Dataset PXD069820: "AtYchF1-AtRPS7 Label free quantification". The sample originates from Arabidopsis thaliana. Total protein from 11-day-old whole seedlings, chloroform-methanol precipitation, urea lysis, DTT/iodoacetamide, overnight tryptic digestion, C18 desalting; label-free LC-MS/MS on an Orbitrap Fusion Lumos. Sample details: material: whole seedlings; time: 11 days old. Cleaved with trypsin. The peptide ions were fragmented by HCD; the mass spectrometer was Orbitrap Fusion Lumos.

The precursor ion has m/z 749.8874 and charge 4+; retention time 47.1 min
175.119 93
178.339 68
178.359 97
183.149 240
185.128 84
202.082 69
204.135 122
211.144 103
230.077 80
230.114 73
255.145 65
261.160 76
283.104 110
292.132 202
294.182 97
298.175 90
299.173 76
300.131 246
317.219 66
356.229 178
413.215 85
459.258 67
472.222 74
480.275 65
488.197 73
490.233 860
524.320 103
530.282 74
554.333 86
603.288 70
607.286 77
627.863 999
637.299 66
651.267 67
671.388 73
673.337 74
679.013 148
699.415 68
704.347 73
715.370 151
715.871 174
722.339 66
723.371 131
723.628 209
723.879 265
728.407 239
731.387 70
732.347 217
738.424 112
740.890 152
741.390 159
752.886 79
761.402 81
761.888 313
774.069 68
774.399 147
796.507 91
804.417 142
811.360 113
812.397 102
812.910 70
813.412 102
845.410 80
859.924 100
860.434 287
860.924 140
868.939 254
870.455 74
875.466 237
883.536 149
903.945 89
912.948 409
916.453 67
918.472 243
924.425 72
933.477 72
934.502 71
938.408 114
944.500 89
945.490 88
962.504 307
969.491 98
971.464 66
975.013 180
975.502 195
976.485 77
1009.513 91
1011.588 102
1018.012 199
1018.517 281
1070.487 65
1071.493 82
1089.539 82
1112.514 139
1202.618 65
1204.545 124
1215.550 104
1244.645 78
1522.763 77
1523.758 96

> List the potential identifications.
KAGVPAFGFSPISNTPSLLHDHNEYLGK
Chance of being right: 99%

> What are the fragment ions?
m/z 912.95: y16++
m/z 761.89: y13++
m/z 962.50: b10
m/z 860.43: y7
m/z 1018.52: y18++ M+1
m/z 728.41: b8
m/z 1018.01: y18++
m/z 356.23: b4
m/z 679.01: y18+++
m/z 860.92: y15-NH3++
m/z 1112.51: y9
m/z 723.37: y6
m/z 204.14: y2
m/z 524.32: b6
m/z 969.49: y17++
m/z 1523.76: y13 M+1
m/z 1009.51: y18-NH3++
m/z 298.18: int(SPI)
m/z 944.50: b10-H2O
m/z 903.95: y16-H2O++
m/z 945.49: b10-NH3
m/z 752.89: y13-H2O++
m/z 1522.76: y13
m/z 607.29: int(PAFGFS)
m/z 530.28: b11++
m/z 671.39: b7
m/z 704.35: y12-H2O++
m/z 934.50: b19-NH3++
m/z 317.22: y3